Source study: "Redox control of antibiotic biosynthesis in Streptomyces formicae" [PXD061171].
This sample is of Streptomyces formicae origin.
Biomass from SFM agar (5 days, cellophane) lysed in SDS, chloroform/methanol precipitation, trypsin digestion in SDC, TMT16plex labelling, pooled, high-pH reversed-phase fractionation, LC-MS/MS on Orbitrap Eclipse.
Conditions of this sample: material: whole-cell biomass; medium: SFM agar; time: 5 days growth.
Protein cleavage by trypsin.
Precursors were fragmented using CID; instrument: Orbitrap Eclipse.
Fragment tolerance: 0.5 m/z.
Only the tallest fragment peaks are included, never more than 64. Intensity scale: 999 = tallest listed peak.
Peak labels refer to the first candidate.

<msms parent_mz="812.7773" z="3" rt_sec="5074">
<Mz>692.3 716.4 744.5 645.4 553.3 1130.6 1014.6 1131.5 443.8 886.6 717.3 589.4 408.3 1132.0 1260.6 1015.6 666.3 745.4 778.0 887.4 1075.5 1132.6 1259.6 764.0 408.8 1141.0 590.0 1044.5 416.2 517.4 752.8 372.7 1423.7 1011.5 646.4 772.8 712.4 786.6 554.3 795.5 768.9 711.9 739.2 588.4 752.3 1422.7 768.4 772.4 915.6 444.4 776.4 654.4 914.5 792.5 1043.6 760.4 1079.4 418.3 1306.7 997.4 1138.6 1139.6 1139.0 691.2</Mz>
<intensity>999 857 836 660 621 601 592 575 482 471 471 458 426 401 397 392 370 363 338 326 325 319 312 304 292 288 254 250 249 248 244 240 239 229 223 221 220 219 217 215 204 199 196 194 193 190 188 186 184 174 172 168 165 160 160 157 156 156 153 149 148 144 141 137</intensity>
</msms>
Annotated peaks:
- 416.2: y3 +QIR
- 553.3: y4 +H
- 716.4: y5 +Y
- 914.5: y7 +VV
- 1043.6: y8 +E
- 1130.6: y9 +S
- 1259.6: y10 +E
- 1422.7: y11 +Y
- 711.9: y11 2+
- 418.3: b1 +[+304.2071]-L
- 517.4: b2 +V
- 588.4: b3 +A
- 645.4: b4 +G
- 744.5: b5 +V
- 886.6: b7 +AA
- 1014.6: b8 +Q
- 589.4: b9 2+ +Y
- 1306.7: b10 +E
- 654.4: b10 2+
- 1011.5: b16 2+
- 1075.5: b17 2+ +Q
- 1132.0: b18 2+ +I
- 408.3: y6 2+ or b6 2+
- 554.3: y4 13C
- 646.4: b4 13C
- 717.3: y5 13C
- 745.4: b5 13C
- 887.4: b7 13C
- 1015.6: b8 13C
Shortlist:
- [+304.2071]-LVAGVAAQYESEVVYHQIR, high, 99%
Molecular formula: C104[13C]7H175N27[15N]2O32
Theoretical neutral mass: 2435.3133 Da
Bonds covered: 16 of 18
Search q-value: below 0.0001
Observed mass: 2435.310 Da
Order not fixed by the main ion series: none